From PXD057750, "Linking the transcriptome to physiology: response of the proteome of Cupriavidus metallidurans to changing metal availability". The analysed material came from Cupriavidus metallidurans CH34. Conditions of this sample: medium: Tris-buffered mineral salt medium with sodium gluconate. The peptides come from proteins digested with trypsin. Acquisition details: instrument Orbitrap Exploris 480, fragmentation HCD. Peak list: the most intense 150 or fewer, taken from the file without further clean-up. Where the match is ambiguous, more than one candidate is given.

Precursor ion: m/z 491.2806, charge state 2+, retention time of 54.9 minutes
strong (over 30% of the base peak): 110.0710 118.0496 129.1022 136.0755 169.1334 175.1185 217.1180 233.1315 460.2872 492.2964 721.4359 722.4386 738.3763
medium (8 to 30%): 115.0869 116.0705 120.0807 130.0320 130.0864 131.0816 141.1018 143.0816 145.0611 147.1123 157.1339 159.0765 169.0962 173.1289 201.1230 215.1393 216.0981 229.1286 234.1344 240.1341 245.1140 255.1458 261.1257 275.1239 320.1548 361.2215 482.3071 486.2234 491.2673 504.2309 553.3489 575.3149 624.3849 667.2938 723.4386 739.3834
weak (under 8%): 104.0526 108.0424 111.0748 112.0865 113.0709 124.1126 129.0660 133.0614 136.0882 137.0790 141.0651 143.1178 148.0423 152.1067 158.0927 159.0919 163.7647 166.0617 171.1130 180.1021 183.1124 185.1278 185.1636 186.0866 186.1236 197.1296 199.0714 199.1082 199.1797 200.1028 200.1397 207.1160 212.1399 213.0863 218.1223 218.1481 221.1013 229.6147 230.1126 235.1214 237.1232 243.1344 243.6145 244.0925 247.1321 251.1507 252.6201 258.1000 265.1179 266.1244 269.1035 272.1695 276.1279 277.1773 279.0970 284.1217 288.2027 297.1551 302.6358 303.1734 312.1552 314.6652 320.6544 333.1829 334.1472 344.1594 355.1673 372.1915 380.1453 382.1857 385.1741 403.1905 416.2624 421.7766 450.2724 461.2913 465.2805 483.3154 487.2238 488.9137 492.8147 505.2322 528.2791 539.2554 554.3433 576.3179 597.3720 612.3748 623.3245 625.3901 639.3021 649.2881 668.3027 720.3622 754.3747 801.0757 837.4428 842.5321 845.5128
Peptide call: M[+15.9949]IPAAPLPR (very high)
Modifications: oxidation on M1 | Elemental formula: C44H76N12O11S | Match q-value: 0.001 | Source protein: Uncharacterized protein (Rmet_4179, Q1LFN0) | Organism: Cupriavidus metallidurans
Peaks accounted for: y1 (175.1185), y2 (272.1695), y4 (482.3071), y5 (553.3489), y5++ (277.1773), y6 (624.3849), y7 (721.4359), y7++ (361.2215), b2 (261.1257), y1-NH3 (158.0927), y2-NH3 (255.1458), y4-NH3 (465.2805), b2-CH4SO (197.1296), a2 (233.1315), int PAA (240.1341), int PAAPL (450.2724), immonium M (104.0526), immonium R-NH3 (112.0865), a2 iso1 (234.1344), y6 iso1 (625.3901), y7 iso1 (722.4386), y7 iso2 (723.4386)